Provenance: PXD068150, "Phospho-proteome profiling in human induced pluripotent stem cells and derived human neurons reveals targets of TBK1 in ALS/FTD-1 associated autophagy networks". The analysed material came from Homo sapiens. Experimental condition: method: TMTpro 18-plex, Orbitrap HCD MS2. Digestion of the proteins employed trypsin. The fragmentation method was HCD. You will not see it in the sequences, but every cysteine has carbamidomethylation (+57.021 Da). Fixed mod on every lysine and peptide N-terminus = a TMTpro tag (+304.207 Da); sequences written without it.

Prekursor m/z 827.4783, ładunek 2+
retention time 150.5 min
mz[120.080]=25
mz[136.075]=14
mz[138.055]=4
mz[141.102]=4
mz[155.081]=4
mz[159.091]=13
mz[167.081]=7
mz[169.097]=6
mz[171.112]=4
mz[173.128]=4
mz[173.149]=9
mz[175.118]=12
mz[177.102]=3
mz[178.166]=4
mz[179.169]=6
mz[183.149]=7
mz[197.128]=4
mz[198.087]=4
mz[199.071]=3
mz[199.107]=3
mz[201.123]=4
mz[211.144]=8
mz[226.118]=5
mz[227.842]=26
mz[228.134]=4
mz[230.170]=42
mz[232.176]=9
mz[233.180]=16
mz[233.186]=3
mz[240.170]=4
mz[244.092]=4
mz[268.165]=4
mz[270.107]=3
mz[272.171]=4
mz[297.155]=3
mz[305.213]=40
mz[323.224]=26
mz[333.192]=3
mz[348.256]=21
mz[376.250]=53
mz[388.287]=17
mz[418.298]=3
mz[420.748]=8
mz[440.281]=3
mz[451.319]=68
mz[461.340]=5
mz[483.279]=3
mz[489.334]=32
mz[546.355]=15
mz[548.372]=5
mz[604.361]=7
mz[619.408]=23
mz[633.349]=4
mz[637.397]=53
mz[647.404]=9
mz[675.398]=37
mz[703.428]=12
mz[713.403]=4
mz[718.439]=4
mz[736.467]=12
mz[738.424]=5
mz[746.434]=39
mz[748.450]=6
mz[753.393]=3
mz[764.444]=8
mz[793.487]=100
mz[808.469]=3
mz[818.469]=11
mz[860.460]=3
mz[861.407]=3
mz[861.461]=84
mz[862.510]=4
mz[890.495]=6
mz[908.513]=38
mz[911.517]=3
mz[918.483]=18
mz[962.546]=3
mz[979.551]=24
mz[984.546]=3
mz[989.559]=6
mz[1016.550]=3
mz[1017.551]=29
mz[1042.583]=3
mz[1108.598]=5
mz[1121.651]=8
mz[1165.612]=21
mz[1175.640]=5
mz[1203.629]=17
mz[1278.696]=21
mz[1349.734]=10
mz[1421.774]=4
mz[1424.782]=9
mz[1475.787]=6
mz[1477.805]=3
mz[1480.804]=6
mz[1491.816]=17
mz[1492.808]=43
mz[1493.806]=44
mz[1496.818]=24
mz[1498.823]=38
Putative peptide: ALGEAN(+0.98)GVWK, confident
PTMs: deamidation on N6
Calculated mass: 1652.9383 Da
Explained intensity: 55%
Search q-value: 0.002
Protein: Transmembrane protein 214 (TMEM214, Q6NUQ4)
Protein positions: 37-46
Neutral mass: 1652.942 Da
Assigned peaks:
imm W: 159.09
int(LG): 171.11
int(AN(+0.98)G): 244.09
whole tag: 305.21
a1: 348.26
b1: 376.25
y1: 451.32
a2: 461.34
b2: 489.33
b3: 546.36
y2: 637.40
a4: 647.40
b4: 675.40
a5: 718.44
y3: 736.47
b5: 746.43
y4: 793.49
precursor-H2O²⁺: 818.47
b6: 861.46
y5: 908.51
b7: 918.48
y6: 979.55
a8: 989.56
b8: 1017.55
y7: 1108.60
y8: 1165.61
a9: 1175.64
b9: 1203.63
y9: 1278.70